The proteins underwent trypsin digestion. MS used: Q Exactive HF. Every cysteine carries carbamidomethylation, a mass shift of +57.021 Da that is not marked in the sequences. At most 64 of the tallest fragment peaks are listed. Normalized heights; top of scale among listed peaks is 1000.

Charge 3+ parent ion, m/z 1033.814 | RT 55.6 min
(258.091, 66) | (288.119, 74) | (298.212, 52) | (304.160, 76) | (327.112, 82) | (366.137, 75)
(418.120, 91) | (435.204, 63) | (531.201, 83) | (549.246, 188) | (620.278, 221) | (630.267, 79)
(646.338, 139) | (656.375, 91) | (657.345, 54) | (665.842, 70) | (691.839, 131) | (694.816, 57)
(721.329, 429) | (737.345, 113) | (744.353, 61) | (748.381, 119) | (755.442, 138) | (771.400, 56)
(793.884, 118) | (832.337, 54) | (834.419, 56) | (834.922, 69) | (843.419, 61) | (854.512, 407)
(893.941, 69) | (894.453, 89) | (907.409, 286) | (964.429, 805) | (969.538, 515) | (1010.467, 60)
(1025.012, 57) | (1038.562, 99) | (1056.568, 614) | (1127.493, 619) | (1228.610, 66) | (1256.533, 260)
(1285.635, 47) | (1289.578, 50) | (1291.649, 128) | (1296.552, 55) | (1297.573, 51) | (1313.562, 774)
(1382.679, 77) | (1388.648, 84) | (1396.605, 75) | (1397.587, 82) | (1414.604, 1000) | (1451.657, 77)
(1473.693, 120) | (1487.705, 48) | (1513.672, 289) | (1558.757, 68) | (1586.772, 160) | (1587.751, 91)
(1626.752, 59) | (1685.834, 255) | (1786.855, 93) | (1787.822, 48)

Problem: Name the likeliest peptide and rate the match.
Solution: VVVSDRVVDSPCCLVTGEYGWTANMER
Conf.: very strong, 99%

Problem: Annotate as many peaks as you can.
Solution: 304.160 = y2 +ER; 435.204 = y3 +M; 549.246 = y4 +N; 620.278 = y5 +A; 721.329 = y6 +T; 907.409 = y7 +W; 964.429 = y8 +G; 1127.493 = y9 +Y; 1256.533 = y10 +E; 1313.562 = y11 +G; 1414.604 = y12 +T; 1513.672 = y13 +V; 1626.752 = y14 +L; 298.212 = b3 +VVV; 656.375 = b6 +SDR; 755.442 = b7 +V; 854.512 = b8 +V; 969.538 = b9 +D; 1056.568 = b10 +S; 1473.693 = b13 +PCC; 737.345 = b13++; 1586.772 = b14 +L; 793.884 = b14++; 1685.834 = b15 +V; 843.419 = b15++; 893.941 = b16++ +T; 1396.605 = y12-H2O; 1397.587 = y12-NH3; 1038.562 = b10-H2O; 834.419 = b15-H2O++; 258.091 = internal PC; 288.119 = internal TGE; 418.120 = internal PCC; 531.201 = internal PCCL; 834.922 = b15-H2O++ isotope

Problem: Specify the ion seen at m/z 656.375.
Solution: You are looking at b6 at m/z 656.375, which corresponds to the first 6 residues (VVVSDR), charge 1+.

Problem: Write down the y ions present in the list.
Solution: y2, y3, y4, y5, y6, y7, y8, y9, y10, y11, y12, y13 and y14.